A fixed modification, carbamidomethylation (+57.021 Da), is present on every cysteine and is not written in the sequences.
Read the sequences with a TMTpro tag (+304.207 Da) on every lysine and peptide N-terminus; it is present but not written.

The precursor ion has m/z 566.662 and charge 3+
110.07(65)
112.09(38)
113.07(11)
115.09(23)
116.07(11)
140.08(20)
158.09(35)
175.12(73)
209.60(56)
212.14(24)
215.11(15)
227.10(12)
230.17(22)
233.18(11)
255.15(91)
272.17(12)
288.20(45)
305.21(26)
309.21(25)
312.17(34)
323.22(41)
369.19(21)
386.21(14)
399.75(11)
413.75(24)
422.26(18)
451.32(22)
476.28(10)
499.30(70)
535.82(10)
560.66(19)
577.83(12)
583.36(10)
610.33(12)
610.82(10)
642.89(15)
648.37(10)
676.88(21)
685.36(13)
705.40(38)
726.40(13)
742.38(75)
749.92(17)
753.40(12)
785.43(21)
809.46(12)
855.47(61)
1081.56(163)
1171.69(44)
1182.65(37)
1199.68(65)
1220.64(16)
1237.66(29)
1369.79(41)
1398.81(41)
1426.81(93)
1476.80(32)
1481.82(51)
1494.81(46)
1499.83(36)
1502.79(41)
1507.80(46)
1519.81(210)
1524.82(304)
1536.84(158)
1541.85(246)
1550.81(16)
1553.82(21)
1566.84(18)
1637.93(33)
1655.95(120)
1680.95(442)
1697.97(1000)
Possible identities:
1. RRPEIGGELGGPR (confidence 99%)
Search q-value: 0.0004 | Protein: Sodium/calcium exchanger 1 (SLC8A1, P32418) | Taxon: Homo sapiens | Observed mass: 1696.964 Da | Order taken from the database: P3-E4
Assignments: 112.09 -> immonium R-NH3; 158.09 -> y1-NH3; 175.12 -> y1; 255.15 -> y2-NH3; 272.17 -> y2; 305.21 -> cleaved tag; 309.21 -> b2++; 312.17 -> y3-NH3; 369.19 -> y4-NH3; 386.21 -> y4; 413.75 -> b4-NH3++; 422.26 -> b4++; 499.30 -> y5; 535.82 -> b7++; 560.66 -> prec-H2O+++; 610.33 -> y6-H2O; 610.82 -> y12-NH3++; 648.37 -> b9-NH3++; 676.88 -> b10-NH3++; 685.36 -> y7; 705.40 -> b11-NH3++; 742.38 -> y8; 855.47 -> y9; 1081.56 -> y11; 1171.69 -> a8; 1182.65 -> b8-NH3; 1199.68 -> b8; 1220.64 -> y12-NH3; 1237.66 -> y12; 1369.79 -> b10; 1398.81 -> a11; 1426.81 -> b11; 1697.97 -> prec

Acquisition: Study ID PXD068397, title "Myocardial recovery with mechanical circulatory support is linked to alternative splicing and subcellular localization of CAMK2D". Organism of origin: Homo sapiens. Proteolytic enzyme: trypsin. The mass spectrometer was Q Exactive HF-X. The peak lists were processed by MaxQuant, which moves fragments of known charge to their 1+ m/z.